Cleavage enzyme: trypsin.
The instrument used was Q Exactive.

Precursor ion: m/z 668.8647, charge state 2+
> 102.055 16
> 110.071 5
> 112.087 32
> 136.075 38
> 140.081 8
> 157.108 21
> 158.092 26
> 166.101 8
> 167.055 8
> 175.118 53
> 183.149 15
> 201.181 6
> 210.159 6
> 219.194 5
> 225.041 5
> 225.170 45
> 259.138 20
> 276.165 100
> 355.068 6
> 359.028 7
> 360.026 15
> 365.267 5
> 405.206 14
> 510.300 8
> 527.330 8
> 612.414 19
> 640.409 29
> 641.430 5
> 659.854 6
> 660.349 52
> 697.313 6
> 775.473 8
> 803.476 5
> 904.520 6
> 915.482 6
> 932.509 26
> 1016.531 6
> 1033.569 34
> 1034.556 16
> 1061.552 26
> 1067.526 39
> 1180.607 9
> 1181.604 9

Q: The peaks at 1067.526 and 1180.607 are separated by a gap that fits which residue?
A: Gap: 113.081 | Match: leucine or isoleucine (L/I) | Residue mass: 113.084

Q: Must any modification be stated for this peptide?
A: No, none to report.

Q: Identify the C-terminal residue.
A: R = arginine.

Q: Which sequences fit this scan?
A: {"RISGLIYEETR": 0.99}

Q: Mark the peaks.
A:
102.055  immonium E
112.087  immonium R-NH3
136.075  immonium Y
157.108  y_1-H2O
158.092  y_1-NH3
175.118  y_1
259.138  y_2-NH3
276.165  y_2
405.206  y_3
510.300  b_5-NH3
527.330  b_5
612.414  a_6
640.409  b_6
659.854  precursor-H2O(2+)
660.349  precursor-NH3(2+)
697.313  y_5
775.473  a_7
803.476  b_7
904.520  a_8
915.482  b_8-NH3
932.509  b_8
1061.552  b_9
1067.526  y_9
1180.607  y_10
1181.604  y_10 M+1

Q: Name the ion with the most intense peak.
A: mz=276.165; ion=y_2; description=the last 2 residues (TR), charge 1+